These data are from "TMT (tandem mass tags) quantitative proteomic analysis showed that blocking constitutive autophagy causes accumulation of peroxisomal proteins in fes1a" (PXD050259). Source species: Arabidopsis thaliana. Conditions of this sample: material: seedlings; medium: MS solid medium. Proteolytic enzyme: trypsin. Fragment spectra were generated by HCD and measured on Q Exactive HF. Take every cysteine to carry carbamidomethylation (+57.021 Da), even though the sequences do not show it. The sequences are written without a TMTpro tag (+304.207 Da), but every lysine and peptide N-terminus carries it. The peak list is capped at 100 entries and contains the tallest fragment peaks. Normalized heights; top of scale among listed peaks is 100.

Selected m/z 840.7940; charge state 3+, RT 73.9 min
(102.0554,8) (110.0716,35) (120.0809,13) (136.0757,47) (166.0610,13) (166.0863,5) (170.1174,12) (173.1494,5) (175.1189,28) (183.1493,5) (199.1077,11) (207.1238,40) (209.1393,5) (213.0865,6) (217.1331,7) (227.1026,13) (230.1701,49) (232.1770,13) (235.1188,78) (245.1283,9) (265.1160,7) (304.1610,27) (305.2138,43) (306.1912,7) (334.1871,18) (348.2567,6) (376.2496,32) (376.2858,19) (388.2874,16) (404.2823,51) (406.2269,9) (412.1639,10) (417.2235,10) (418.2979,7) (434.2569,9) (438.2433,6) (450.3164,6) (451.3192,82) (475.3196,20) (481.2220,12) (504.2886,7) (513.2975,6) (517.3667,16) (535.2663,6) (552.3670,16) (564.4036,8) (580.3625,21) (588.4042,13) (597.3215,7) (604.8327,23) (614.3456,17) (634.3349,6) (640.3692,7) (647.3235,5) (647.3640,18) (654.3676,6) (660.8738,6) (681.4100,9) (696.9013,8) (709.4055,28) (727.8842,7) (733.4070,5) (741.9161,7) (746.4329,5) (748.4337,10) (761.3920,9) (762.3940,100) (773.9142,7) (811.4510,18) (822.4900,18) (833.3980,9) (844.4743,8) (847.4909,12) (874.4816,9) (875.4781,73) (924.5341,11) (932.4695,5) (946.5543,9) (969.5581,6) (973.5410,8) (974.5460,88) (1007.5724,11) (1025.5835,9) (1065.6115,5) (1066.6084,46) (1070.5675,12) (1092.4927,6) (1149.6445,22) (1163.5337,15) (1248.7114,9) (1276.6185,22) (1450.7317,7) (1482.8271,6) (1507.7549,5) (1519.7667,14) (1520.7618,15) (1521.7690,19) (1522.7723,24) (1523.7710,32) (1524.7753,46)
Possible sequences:
  AVGDDIVPHVM(+15.99)PFIEEK, 0.99
Modifications: oxidation on M11
Formula: C102[13C]14H184N22[15N]4O33S
Calculated mass: 2519.3591 Da
Precursor mass error: +0.4 ppm
Matched intensity: 43%
Measured neutral mass: 2519.360 Da
Order not shown by the fragments: G3-D4, P8-H9
Peak identities: y1 at 451.3192; y2 at 580.3625; y3 at 709.4055; y4 at 822.4900; y5 at 969.5581; y6 at 1066.6084; y10++ at 773.9142; b1 at 376.2496; b2 at 475.3196; b4 at 647.3640; b5 at 762.3940; b6 at 875.4781; b7 at 974.5460; b9++ at 604.8327; b10++ at 654.3676; b11++ at 727.8842; y7-CH4SO at 1149.6445; y8-CH4SO at 1248.7114; y10-CH4SO at 1482.8271; y10-CH4SO++ at 741.9161; a1 at 348.2567; a7 at 946.5543; internal VPH at 334.1871; internal PHVM(+15.99) at 481.2220; imm E at 102.0554; imm H at 110.0716; imm F at 120.0809; cleaved tag at 305.2138